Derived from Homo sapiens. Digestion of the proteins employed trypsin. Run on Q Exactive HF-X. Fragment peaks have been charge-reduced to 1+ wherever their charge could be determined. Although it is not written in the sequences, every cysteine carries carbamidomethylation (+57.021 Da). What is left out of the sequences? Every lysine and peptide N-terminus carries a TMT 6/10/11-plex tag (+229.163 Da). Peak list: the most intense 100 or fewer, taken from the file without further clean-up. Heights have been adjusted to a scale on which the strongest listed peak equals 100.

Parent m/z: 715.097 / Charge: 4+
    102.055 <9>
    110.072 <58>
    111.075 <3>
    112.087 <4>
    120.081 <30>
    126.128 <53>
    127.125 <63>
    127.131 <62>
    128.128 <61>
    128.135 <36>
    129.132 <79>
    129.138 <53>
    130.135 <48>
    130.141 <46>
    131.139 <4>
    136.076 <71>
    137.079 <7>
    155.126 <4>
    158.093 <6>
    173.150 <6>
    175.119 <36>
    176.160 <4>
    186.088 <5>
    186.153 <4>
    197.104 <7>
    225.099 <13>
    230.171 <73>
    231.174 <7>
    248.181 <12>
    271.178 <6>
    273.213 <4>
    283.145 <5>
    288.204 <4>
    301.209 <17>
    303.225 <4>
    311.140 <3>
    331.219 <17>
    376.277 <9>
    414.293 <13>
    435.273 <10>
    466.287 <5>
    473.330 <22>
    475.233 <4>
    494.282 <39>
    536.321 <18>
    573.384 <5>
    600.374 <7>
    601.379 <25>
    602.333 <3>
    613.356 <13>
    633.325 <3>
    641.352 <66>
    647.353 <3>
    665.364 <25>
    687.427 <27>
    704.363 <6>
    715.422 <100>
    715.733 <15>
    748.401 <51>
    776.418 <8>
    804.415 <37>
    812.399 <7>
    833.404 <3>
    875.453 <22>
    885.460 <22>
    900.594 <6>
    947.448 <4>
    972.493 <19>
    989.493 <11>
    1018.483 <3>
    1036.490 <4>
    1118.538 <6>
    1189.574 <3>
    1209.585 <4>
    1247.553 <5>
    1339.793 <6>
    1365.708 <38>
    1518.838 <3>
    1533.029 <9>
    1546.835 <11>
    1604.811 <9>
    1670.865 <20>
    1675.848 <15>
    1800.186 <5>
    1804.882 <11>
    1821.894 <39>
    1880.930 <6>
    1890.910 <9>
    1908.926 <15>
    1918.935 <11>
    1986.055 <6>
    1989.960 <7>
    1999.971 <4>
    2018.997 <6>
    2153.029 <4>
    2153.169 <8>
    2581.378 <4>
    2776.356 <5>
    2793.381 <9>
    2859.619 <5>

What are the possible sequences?
TYFYANEAKCDSHM(+15.99)ETFLR (prob. 99%)

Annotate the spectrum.
102.055  Imm-E
110.072  Imm-H
111.075  Imm-H M+1
112.087  Imm-R-NH3
120.081  Imm-F
126.128  reporter ion
127.125  reporter ion
127.131  reporter ion
128.128  reporter ion
128.135  reporter ion
129.132  reporter ion
129.138  reporter ion
130.135  reporter ion
130.141  reporter ion
131.139  reporter ion
136.076  Imm-Y
137.079  Imm-Y M+1
158.093  y1-NH3
175.119  y1
186.088  internal-AN
197.104  internal-SH-CO
225.099  internal-SH
230.171  cleaved tag
231.174  cleaved tag M+1
271.178  y2-NH3
283.145  internal-YF-CO
288.204  y2
303.225  a1
311.140  internal-YF
331.219  b1
435.273  y3
466.287  a2
475.233  y7 2+
494.282  b2
536.321  y4
613.356  a3
633.325  internal-KCD
641.352  b3
647.353  y5-H2O
665.364  y5
704.363  internal-AKCD
748.401  y6-CH4SO
776.418  a4
804.415  b4
812.399  y6
875.453  b5
885.460  y7-CH4SO
972.493  y8-CH4SO
989.493  b6
1018.483  y8-H2O
1036.490  y8
1118.538  b7
1189.574  b8
1247.553  y10-CH4SO
1518.838  a9
1546.835  b9
1604.811  y11-CH4SO
1675.848  y12-CH4SO
1804.882  b11-NH3
1821.894  b11
1880.930  a12
1890.910  b12-H2O
1908.926  b12
1918.935  y14-CH4SO
1989.960  y15-CH4SO
2153.029  y16-CH4SO